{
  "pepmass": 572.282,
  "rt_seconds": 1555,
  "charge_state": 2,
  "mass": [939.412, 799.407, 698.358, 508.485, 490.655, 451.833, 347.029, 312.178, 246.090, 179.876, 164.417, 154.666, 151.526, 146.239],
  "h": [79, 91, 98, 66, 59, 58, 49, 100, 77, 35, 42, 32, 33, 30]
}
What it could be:
* MNVTLSADHR (90%)
Calculated monoisotopic mass: 1142.5502 Da; Cleavages seen: 4 of 9; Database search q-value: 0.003; Order not fixed by the main ion series: M1-N2, L5-D8, H9-R10
Matched peaks: [(246.090, "b2"), (312.178, "y2"), (698.358, "y6"), (799.407, "y7")]

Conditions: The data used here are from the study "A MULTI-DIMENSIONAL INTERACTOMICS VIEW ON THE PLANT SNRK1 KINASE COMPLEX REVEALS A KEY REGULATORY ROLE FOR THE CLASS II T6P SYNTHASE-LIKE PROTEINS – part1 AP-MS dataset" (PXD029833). The biological source of the sample is Arabidopsis thaliana. The protein sample was treated with trypsin for digestion.